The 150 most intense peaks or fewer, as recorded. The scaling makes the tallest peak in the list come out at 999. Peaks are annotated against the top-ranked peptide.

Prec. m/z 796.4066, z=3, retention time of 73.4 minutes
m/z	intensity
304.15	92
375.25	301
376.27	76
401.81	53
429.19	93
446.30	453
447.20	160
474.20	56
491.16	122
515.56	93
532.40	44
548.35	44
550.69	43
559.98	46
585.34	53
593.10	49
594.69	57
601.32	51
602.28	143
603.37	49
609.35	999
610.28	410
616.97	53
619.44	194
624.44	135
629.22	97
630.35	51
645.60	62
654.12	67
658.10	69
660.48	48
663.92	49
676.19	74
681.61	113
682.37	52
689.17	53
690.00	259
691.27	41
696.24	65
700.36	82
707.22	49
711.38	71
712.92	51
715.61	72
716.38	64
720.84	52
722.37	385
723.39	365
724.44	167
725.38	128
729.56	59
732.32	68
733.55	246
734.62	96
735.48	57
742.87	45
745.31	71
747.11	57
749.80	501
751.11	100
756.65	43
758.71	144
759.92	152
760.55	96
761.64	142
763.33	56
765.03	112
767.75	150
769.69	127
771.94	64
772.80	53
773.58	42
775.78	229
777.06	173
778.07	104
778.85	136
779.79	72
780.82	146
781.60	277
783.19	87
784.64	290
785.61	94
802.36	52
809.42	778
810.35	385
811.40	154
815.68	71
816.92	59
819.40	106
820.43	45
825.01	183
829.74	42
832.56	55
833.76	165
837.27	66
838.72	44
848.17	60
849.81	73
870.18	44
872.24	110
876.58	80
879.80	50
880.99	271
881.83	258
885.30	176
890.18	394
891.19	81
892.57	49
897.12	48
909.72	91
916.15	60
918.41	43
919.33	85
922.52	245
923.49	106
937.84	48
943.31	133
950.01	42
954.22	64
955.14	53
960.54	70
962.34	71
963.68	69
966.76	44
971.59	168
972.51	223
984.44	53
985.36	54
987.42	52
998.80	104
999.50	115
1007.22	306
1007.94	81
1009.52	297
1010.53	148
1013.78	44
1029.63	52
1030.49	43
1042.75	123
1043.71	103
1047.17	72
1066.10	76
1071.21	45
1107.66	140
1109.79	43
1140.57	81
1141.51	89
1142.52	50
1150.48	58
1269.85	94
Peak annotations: 304.15 -> y2 +ER, 375.25 -> y3 +A, 446.30 -> y4 +A, 609.35 -> y5 +Y, 722.37 -> y6 +L, 809.42 -> y7 +S, 922.52 -> y8 +L, 1009.52 -> y9 +S, 1140.57 -> y10 +M, 885.30 -> y16++, 1066.10 -> y19++ +QYA, 548.35 -> b4, 619.44 -> b5 +A, 624.44 -> b11++, 690.00 -> b12++ +M, 733.55 -> b13++ +S, 833.76 -> b15++ +LS, 890.18 -> b16++ +L, 971.59 -> b17++ +Y, 1007.22 -> b18++ +A, 1042.75 -> b19++ +A, 601.32 -> b5-H2O, 602.28 -> b5-NH3, 880.99 -> b16-H2O++, 376.27 -> y3 M+1, 447.20 -> y4 M+1, 603.37 -> b5-NH3 M+1, 610.28 -> y5 M+1, 810.35 -> y7 M+1, 923.49 -> y8 M+1, 1010.53 -> y9 M+1
Plausible peptides: {"QKQYAPMSIAEMSLSLYAAER": 0.99}
Calculated monoisotopic mass: 2386.1661 Da | Mass error: +13.3 ppm | Intensity explained: 42% | Backbone bonds with an ion: 12 of 20 | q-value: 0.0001 | Measured neutral mass: 2386.198 Da | Residues the ladder does not order: Q1-K2, Q3-Y4, P6-E11, E20-R21

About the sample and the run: Experimental condition: organism: Azotobacter chroococcum; strain: NCIMB 8003; material: cells. Protein cleavage by trypsin. These are CID spectra acquired on Orbitrap Fusion. Low-resolution MS/MS; allow 0.5 m/z on fragment masses.